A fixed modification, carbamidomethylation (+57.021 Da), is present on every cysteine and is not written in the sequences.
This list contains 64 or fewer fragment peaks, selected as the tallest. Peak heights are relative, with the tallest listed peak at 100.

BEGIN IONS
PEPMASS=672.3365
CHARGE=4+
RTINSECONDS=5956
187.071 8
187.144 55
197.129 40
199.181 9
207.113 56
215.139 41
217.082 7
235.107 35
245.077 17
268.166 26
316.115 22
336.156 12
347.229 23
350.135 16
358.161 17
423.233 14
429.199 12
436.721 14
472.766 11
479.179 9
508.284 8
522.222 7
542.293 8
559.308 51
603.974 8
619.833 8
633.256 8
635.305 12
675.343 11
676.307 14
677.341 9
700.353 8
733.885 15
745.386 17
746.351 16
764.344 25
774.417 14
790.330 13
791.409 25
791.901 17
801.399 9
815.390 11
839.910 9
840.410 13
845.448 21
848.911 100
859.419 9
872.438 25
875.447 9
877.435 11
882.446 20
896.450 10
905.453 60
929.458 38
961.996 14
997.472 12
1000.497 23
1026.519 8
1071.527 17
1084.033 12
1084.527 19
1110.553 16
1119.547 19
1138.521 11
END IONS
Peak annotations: y3 (347.229), y5 (559.308), y6 (745.386), y7 (882.446), y8 (997.472), y9 (1110.553), y10 2+ (619.833), y11 2+ (677.341), y12 2+ (733.885), y13 2+ (791.409), y14 2+ (848.911), y15 2+ (905.453), y15 3+ (603.974), y16 2+ (961.996), y17 2+ (1026.519), y18 2+ (1084.033), y19 2+ (1119.547), b2 (215.139), b6 (635.305), b7 (764.344), b8 (877.435), y14-H2O 2+ (839.910), y14-NH3 2+ (840.410), y15-H2O 2+ (896.450), b2-H2O (197.129), b3-H2O (268.166), b8-H2O (859.419), a2 (187.144), internal AD (187.071), internal AY-CO (207.113), internal DT (217.082), internal AY (235.107), internal DE (245.077), internal ADE (316.115), internal TAY (336.156), internal YAD (350.135), internal DEL (358.161), internal ADEL (429.199), internal YADE (479.179), y18 2+ isotope (1084.527)
Suggested sequence: ITAYADELLN(deam)DLDKLDHWPDTVK
Probability: 98%
Modified residues: deamidation on N10 | Elemental formula: C121H184N28O41 | Monoisotopic mass: 2685.3174 Da | Error: -0.2 ppm | Matched intensity: 73% | Bonds covered: 17 of 22 | From protein: Leucine--tRNA ligase (leuS, Q8XBN8) | Residues: 195-217 | Taxon: Escherichia coli | Observed mass: 2685.317 Da | Residues whose order the peaks leave open: I1-T2, A3-Y4, P19-D20, T21-K23

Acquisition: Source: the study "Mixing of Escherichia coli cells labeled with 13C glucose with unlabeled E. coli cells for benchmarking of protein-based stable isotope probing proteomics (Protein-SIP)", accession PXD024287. The sample under study is from Escherichia coli. Benchmark for protein-based stable isotope probing (Protein-SIP) algorithms. Escherichia coli was grown to near-complete labeling on M9 glucose in which 1% or 10% of the glucose was single-carbon (13C2) or fully labeled (13C1-6) 13C glucose, in triplicate cultures. Labeled cells were then mixed with unlabeled cells at fixed ratios (50% to 99% unlabeled) to test quantification of partial labeling. Experimental condition: strain: K-12; material: cell pellet; medium: M9 minimal medium with glucose. Cleaved with trypsin. How were the spectra acquired? On Q Exactive Plus, using HCD.